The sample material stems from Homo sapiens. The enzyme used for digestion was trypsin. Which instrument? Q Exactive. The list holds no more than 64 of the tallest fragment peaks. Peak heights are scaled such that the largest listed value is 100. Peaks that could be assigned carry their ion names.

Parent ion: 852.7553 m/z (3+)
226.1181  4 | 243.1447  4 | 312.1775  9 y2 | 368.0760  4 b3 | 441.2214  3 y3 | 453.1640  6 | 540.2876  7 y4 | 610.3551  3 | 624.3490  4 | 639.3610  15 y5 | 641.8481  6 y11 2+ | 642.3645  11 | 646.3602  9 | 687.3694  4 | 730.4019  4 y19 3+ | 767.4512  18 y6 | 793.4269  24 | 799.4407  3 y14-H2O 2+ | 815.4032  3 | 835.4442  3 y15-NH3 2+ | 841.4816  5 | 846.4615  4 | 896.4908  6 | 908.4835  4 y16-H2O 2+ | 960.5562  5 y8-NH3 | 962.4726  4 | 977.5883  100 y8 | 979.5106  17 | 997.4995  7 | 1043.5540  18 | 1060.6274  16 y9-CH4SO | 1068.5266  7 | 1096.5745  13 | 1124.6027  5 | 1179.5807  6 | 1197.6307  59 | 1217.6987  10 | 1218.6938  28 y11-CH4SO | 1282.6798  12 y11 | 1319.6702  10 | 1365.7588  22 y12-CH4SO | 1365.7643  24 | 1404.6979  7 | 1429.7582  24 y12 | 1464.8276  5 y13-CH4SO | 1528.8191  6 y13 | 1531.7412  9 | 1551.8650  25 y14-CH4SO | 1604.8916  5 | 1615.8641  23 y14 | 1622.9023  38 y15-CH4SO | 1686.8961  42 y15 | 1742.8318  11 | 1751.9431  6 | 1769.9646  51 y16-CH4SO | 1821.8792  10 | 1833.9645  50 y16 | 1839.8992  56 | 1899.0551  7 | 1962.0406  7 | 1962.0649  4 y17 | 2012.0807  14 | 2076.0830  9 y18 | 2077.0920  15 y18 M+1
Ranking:
* SEC[Trioxidation]INKFASVFGTM[Oxidation]PLKVVEHR (prob. 85%)
PTMs: trioxidation on C3 and oxidation on M14; Error: -2.8 ppm; Backbone bonds with an ion: 15 of 21; Protein match: Exostosin-2 (EXT2, Q93063); Organism: Homo sapiens; Residues the ladder does not order: S1-C3, G12-M14, P15-L16, H21-R22